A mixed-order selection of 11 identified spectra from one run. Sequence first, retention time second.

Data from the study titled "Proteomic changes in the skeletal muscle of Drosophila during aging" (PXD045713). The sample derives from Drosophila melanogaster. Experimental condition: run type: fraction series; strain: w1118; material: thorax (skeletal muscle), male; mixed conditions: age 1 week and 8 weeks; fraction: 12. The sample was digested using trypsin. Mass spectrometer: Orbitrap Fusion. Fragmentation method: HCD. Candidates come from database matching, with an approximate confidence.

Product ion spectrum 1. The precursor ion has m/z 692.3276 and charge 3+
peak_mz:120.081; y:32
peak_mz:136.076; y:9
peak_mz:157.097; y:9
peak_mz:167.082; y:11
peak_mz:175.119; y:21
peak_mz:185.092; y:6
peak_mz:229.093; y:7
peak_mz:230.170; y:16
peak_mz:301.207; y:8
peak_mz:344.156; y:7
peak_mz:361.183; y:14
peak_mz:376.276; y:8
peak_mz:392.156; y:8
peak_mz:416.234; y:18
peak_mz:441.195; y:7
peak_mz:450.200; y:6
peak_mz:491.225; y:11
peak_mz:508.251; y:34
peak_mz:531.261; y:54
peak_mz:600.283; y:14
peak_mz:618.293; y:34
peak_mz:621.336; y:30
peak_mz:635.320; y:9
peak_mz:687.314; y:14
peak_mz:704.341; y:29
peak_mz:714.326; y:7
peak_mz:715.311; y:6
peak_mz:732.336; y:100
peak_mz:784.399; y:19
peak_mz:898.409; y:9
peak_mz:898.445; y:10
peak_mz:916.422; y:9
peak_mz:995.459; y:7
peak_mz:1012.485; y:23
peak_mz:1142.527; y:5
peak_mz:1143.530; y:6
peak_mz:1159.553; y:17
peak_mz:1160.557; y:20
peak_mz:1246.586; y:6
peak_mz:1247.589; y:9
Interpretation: [TMT6plex]-ADDSNPSFNNYIFGER
Estimated probability: 99%
Fragment assignments:
175.119,y_1
361.183,y_3
508.251,y_4
621.336,y_5
784.399,y_6
898.445,y_7
1012.485,y_8
1159.553,y_9
1246.586,y_10
301.207,b_1
416.234,b_2
531.261,b_3
618.293,b_4
732.336,b_5
916.422,b_7
344.156,y_3-17
491.225,y_4-17
995.459,y_8-17
1142.527,y_9-17
600.283,b_4-18
714.326,b_5-18
715.311,b_5-17
898.409,b_7-18
704.341,a_5
157.097,int. PS-28
167.082,int. PS-18
185.092,int. PS
229.093,int. NN
392.156,int. NNY
120.081,imm F
136.076,imm Y
230.170,whole tag
1143.530,y_9-17+i
1160.557,y_9+i
tR = 74.2 min

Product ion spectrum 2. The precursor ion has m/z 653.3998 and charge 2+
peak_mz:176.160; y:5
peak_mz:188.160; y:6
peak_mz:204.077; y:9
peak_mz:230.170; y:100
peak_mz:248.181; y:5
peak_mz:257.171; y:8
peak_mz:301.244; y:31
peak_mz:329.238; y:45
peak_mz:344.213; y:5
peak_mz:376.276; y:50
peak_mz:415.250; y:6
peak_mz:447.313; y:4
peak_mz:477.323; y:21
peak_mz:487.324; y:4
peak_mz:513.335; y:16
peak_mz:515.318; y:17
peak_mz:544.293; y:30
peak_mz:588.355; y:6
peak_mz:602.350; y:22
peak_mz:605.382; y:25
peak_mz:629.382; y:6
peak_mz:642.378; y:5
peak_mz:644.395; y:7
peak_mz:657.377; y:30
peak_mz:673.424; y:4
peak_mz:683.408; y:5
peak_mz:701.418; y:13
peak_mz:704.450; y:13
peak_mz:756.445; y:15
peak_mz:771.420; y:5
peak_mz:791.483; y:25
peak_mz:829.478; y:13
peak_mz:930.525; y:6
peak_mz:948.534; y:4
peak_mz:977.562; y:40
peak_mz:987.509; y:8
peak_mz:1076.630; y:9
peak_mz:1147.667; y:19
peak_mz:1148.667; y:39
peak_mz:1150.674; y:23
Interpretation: [TMT6plex]-VWSVQTK[TMT6plex]
Estimated probability: 99%
Fragment assignments:
376.276,y_1
477.323,y_2
605.382,y_3
704.450,y_4
791.483,y_5
977.562,y_6
329.238,b_1
515.318,b_2
602.350,b_3
701.418,b_4
829.478,b_5
930.525,b_6
588.355,y_3-17
344.213,y_4-17(2+)
683.408,b_4-18
301.244,a_1
487.324,a_2
673.424,a_4
644.395,precursor-18(2+)
230.170,whole tag
tR = 58.0 min

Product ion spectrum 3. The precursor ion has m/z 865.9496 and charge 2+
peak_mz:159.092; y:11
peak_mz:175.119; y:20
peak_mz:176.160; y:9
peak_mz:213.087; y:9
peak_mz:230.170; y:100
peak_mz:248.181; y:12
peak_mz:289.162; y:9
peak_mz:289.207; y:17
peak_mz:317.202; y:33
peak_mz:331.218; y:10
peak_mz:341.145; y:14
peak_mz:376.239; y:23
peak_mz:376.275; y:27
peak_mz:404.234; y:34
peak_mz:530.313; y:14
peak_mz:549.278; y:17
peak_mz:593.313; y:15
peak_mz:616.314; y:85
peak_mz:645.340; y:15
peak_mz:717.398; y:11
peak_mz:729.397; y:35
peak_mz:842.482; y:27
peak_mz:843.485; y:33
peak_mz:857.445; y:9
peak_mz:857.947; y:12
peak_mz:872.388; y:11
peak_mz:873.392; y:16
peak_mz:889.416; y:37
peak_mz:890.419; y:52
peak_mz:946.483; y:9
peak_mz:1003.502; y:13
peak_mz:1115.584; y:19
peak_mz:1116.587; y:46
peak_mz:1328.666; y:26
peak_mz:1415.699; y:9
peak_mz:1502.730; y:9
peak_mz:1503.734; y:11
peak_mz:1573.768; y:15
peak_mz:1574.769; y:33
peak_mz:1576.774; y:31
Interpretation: [TMT6plex]-SSPDIIPGGEWTSR
Estimated probability: 99%
Fragment assignments:
175.119,y_1
549.278,y_4
889.416,y_8
1115.584,y_10
317.202,b_1
404.234,b_2
616.314,b_4
729.397,b_5
842.482,b_6
872.388,y_8-17
289.207,a_1
376.239,a_2
213.087,int. PD
341.145,int. PGGE
159.092,imm W
230.170,whole tag
tR = 67.8 min

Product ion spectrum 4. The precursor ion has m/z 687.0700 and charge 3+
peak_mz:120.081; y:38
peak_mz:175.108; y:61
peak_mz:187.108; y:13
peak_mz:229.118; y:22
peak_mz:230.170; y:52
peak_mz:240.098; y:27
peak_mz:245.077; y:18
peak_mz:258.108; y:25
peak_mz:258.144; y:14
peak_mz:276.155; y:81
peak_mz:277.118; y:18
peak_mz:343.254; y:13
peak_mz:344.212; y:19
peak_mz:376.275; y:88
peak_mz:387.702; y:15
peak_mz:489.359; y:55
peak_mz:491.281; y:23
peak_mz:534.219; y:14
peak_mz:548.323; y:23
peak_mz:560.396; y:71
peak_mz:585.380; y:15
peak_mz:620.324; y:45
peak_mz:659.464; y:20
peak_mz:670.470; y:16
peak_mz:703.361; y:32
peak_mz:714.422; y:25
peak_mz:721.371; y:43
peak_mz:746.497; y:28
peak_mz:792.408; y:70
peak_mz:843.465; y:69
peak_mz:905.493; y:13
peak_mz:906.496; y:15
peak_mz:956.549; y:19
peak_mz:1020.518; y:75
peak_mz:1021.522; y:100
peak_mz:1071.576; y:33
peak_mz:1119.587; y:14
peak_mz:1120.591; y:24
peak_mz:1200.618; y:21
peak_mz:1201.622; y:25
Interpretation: [TMT6plex]-LLEEEIDELSVALK[TMT6plex]
Estimated probability: 99%
Fragment assignments:
376.275,y_1
489.359,y_2
560.396,y_3
659.464,y_4
746.497,y_5
343.254,b_1
585.380,b_3
714.422,b_4
843.465,b_5
956.549,b_6
1071.576,b_7
1200.618,b_8
258.144,int. SVA
230.170,whole tag
1201.622,b_8+i
tR = 142.0 min

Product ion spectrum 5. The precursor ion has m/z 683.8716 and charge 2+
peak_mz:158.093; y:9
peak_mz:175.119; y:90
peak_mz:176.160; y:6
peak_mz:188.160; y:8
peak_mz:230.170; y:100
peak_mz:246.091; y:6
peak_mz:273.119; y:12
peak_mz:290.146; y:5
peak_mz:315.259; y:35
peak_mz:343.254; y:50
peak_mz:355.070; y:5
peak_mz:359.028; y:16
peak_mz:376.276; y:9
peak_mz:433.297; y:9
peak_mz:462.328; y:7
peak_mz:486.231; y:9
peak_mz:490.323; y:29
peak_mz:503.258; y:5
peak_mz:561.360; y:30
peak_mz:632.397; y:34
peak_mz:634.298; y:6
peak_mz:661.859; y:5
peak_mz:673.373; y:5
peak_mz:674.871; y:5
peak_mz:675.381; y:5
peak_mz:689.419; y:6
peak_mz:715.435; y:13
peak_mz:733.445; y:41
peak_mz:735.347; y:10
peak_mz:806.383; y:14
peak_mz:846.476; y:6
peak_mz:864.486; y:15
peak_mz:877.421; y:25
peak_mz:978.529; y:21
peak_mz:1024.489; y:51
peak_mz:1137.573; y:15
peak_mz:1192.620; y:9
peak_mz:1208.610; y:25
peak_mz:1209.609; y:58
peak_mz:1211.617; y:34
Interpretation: [TMT6plex]-LFAATMNVDR
Estimated probability: 99%
Fragment assignments:
175.119,y_1
290.146,y_2
503.258,y_4
634.298,y_5
735.347,y_6
806.383,y_7
877.421,y_8
1024.489,y_9
343.254,b_1
490.323,b_2
561.360,b_3
632.397,b_4
733.445,b_5
864.486,b_6
978.529,b_7
1192.620,b_9
158.093,y_1-17
273.119,y_2-17
486.231,y_4-17
715.435,b_5-18
846.476,b_6-18
315.259,a_1
462.328,a_2
674.871,precursor-18(2+)
246.091,int. MN
230.170,whole tag
tR = 73.4 min

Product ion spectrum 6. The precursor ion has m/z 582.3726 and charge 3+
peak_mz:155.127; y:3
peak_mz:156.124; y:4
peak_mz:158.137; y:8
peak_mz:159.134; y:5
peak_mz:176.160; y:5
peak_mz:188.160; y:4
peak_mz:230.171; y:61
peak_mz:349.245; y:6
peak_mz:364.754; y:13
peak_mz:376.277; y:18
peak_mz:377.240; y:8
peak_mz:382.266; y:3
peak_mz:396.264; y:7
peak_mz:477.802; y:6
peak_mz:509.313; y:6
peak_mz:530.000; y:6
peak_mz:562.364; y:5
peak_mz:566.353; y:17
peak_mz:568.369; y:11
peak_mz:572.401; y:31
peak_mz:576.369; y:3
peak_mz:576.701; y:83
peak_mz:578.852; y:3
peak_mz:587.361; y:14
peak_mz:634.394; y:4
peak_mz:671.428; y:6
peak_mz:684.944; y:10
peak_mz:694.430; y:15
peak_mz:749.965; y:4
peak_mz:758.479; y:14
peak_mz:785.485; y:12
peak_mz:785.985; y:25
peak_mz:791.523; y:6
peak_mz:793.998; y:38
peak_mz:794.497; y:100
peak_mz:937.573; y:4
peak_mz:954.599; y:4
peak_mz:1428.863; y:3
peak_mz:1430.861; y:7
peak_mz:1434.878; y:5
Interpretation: [TMT6plex]-FGK[TMT6plex]PERPVK[TMT6plex]
Estimated probability: 99%
Fragment assignments:
376.277,y_1
572.401,y_3
364.754,y_4(2+)
954.599,y_6
477.802,y_6(2+)
684.944,y_8(2+)
377.240,b_1
791.523,b_3
396.264,b_3(2+)
509.313,b_5(2+)
587.361,b_6(2+)
937.573,y_6-17
578.852,b_6-17(2+)
349.245,a_1
576.369,precursor-18(3+)
576.701,precursor-17(3+)
230.171,whole tag
tR = 35.6 min

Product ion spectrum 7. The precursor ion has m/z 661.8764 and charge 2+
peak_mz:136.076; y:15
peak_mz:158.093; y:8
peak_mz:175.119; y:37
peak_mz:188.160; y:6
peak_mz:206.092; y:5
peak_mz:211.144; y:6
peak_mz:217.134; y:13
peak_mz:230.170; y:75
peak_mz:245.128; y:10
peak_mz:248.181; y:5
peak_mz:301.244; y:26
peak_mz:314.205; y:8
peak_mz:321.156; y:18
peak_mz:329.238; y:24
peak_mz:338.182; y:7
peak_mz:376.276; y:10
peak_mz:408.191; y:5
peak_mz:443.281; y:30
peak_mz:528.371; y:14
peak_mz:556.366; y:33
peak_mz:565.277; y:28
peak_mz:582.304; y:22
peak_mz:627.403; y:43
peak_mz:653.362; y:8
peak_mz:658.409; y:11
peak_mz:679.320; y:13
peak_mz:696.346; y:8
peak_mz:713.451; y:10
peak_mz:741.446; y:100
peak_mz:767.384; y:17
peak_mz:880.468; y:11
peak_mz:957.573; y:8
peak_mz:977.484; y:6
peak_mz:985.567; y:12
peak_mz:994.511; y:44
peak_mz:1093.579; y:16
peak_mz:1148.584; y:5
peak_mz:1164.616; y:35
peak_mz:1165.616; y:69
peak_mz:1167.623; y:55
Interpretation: [TMT6plex]-VNLANPFYR
Estimated probability: 99%
Fragment assignments:
175.119,y_1
338.182,y_2
582.304,y_4
696.346,y_5
767.384,y_6
880.468,y_7
994.511,y_8
329.238,b_1
443.281,b_2
556.366,b_3
627.403,b_4
741.446,b_5
985.567,b_7
158.093,y_1-17
321.156,y_2-17
565.277,y_4-17
679.320,y_5-17
977.484,y_8-17
301.244,a_1
528.371,a_3
713.451,a_5
957.573,a_7
653.362,precursor-17(2+)
217.134,int. PF-28
245.128,int. PF
408.191,int. PFY
136.076,imm Y
230.170,whole tag
tR = 78.2 min

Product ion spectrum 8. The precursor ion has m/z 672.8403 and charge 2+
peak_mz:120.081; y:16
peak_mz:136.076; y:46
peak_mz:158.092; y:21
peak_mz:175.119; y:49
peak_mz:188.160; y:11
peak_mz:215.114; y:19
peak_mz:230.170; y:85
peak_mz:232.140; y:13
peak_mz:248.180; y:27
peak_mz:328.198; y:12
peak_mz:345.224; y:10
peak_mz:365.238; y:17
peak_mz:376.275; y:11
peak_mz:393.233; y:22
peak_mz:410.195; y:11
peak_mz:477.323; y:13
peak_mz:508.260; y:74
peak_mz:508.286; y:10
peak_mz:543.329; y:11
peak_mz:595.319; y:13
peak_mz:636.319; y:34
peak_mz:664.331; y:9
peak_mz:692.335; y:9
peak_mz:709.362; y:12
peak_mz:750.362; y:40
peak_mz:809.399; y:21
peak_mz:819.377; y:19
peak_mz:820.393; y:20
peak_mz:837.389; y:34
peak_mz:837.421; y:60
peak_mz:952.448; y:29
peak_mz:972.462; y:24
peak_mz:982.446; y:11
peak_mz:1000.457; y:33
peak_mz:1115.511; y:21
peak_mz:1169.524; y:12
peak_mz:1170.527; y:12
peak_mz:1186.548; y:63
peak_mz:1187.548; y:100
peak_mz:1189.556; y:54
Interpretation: [TMT6plex]-YDQNSYLGR
Estimated probability: 99%
Fragment assignments:
175.119,y_1
232.140,y_2
345.224,y_3
508.286,y_4
595.319,y_5
709.362,y_6
837.421,y_7
952.448,y_8
393.233,b_1
508.260,b_2
636.319,b_3
750.362,b_4
837.389,b_5
1000.457,b_6
158.092,y_1-17
215.114,y_2-17
328.198,y_3-17
692.335,y_6-17
820.393,y_7-17
819.377,b_5-18
982.446,b_6-18
365.238,a_1
809.399,a_5
972.462,a_6
664.331,precursor-17(2+)
136.076,imm Y
230.170,whole tag
tR = 34.4 min

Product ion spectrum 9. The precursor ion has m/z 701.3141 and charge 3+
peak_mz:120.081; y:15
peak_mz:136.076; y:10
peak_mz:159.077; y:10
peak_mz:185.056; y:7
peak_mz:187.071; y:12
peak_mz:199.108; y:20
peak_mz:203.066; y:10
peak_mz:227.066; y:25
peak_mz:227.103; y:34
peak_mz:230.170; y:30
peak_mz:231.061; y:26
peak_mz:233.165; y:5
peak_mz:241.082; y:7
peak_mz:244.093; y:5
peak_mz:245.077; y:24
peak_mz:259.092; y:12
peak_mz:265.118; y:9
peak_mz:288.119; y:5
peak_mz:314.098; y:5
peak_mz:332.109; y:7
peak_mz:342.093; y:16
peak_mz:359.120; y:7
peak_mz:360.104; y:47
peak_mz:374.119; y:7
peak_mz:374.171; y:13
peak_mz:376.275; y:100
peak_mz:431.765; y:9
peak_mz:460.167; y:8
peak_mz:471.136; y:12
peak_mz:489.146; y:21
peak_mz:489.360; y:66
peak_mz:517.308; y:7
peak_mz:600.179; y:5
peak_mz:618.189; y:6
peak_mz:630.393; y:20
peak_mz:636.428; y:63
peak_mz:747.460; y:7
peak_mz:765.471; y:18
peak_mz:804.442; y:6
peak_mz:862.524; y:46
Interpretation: [Acetyl]-SDDEEYTGEGDPEFIK[TMT6plex]
Estimated probability: 99%
Fragment assignments:
376.275,y_1
489.360,y_2
636.428,y_3
765.471,y_4
862.524,y_5
431.765,y_5(2+)
245.077,b_2
360.104,b_3
489.146,b_4
618.189,b_5
747.460,y_4-18
227.066,b_2-18
342.093,b_3-18
471.136,b_4-18
600.179,b_5-18
332.109,a_3
159.077,int. TG
187.071,int. GE
199.108,int. PE-28
203.066,int. DD-28
227.103,int. PE
231.061,int. DD
241.082,int. EE-18
244.093,int. GEG
259.092,int. EE
265.118,int. YT
288.119,int. TGE
359.120,int. GEGD
374.119,int. DEE
374.171,int. PEF
120.081,imm F
136.076,imm Y
230.170,whole tag
tR = 67.2 min

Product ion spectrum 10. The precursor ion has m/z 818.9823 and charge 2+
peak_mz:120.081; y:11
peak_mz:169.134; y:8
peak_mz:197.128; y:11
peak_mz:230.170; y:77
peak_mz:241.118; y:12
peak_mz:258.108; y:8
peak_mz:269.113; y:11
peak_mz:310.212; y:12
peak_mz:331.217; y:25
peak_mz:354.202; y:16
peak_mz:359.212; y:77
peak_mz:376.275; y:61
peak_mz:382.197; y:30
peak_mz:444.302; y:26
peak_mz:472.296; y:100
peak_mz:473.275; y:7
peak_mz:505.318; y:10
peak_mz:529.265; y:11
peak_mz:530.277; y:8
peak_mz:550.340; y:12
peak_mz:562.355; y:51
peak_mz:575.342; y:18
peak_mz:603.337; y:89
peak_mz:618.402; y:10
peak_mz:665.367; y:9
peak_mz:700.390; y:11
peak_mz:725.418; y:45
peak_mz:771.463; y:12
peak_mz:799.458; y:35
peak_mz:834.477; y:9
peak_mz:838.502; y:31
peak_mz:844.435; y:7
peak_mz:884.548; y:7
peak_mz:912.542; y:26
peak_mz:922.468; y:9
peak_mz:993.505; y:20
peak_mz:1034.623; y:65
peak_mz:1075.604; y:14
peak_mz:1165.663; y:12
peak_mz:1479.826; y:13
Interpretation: [TMT6plex]-ELMPVLYWK[TMT6plex]
Estimated probability: 99%
Fragment assignments:
376.275,y_1
562.355,y_2
725.418,y_3
838.502,y_4
1034.623,y_6
1165.663,y_7
359.212,b_1
472.296,b_2
603.337,b_3
700.390,b_4
799.458,b_5
912.542,b_6
1075.604,b_7
331.217,a_1
444.302,a_2
575.342,a_3
771.463,a_5
884.548,a_6
169.134,int. PV-28
197.128,int. PV
310.212,int. PVL
473.275,int. PVLY
230.170,whole tag
tR = 125.0 min

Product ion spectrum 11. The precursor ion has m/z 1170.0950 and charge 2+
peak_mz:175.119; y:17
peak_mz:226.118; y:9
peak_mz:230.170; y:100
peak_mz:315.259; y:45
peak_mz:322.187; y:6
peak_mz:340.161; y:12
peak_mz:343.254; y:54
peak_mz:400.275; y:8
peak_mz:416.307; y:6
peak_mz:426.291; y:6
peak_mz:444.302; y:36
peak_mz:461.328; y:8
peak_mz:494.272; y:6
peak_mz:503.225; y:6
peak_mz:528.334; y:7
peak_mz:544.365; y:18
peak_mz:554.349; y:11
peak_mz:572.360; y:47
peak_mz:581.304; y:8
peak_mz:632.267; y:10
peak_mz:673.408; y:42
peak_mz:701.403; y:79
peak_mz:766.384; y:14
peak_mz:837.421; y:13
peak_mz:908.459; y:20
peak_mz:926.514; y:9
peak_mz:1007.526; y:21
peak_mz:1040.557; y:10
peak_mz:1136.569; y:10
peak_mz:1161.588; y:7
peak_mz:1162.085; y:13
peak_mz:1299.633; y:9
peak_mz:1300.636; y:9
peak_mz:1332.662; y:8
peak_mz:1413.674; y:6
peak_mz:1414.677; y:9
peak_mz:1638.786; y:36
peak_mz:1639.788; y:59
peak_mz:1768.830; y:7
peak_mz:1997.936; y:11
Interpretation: [TMT6plex]-ITQEPQNYEVAAGQSATFR
Estimated probability: 99%
Fragment assignments:
175.119,y_1
322.187,y_2
494.272,y_4
581.304,y_5
766.384,y_7
837.421,y_8
908.459,y_9
1007.526,y_10
1136.569,y_11
1299.633,y_12
1413.674,y_13
1638.786,y_15
343.254,b_1
444.302,b_2
572.360,b_3
701.403,b_4
926.514,b_6
1040.557,b_7
1332.662,b_9
426.291,b_2-18
554.349,b_3-18
315.259,a_1
416.307,a_2
544.365,a_3
673.408,a_4
1161.588,precursor-17(2+)
226.118,int. PQ
340.161,int. PQN
503.225,int. PQNY
632.267,int. PQNYE
230.170,whole tag
1162.085,precursor-17(2+)+i
1300.636,y_12+i
1414.677,y_13+i
1639.788,y_15+i
tR = 57.5 min